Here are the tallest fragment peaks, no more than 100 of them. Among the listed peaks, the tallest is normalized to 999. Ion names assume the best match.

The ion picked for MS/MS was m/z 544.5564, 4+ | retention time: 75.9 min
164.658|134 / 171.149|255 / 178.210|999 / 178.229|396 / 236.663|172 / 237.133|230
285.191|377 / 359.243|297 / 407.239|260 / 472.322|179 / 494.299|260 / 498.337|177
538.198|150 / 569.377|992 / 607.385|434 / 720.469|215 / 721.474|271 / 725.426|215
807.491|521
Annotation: 236.663 (y4^2), 237.133 (b2), 285.191 (y5^2), 359.243 (y3), 407.239 (b4), 472.322 (y4), 569.377 (y5)
Proposed peptides:
1. VHGLPNNTK[GG]LAEAFPLALR | 90%
Chemical formula: C98H159N29O27
Precursor error: +0.2 ppm
Bonds covered: 5 of 18
Measured neutral mass: 2174.196 Da

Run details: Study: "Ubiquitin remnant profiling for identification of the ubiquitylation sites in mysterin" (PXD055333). In terms of species, the sample is from Homo sapiens. Protein digestion was performed with trypsin. Measured on Orbitrap Fusion Lumos (HCD).